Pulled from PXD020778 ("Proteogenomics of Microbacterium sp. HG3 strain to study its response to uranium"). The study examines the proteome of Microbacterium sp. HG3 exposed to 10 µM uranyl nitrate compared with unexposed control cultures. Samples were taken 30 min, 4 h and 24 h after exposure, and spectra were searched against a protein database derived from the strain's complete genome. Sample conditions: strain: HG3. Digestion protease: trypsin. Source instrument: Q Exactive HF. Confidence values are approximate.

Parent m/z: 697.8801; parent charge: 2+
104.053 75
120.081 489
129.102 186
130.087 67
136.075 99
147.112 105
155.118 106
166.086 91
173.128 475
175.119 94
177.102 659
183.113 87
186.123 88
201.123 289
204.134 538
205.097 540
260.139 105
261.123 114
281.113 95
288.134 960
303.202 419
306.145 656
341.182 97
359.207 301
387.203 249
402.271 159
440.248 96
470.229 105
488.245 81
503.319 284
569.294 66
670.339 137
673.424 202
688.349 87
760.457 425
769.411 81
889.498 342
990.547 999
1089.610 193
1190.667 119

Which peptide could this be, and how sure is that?
GFTVTESGITVVGK 99%

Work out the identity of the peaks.
990.547 [y10], 288.134 [b3-H2O], 177.102 [a2], 306.145 [b3], 205.097 [b2], 204.134 [y2], 120.081 [imm(F)], 173.128 [internal TV-CO], 760.457 [y8], 303.202 [y3], 889.498 [y9], 201.123 [internal TV], 503.319 [y5], 387.203 [b4-H2O], 673.424 [y7], 1089.610 [y11], 129.102 [y1-H2O], 402.271 [y4], 1190.667 [y12], 147.112 [y1], 186.123 [y2-H2O], 183.113 [internal TV-H2O], 488.245 [b5-H2O], 130.087 [y1-NH3]

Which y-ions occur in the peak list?
y1, y2, y3, y4, y5, y7, y8, y9, y10, y11 and y12.

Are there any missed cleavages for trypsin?
Zero.

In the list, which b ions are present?
b2 and b3.

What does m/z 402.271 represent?
The peak at m/z 402.271 is y4: the last 4 residues (VVGK), charge 1+.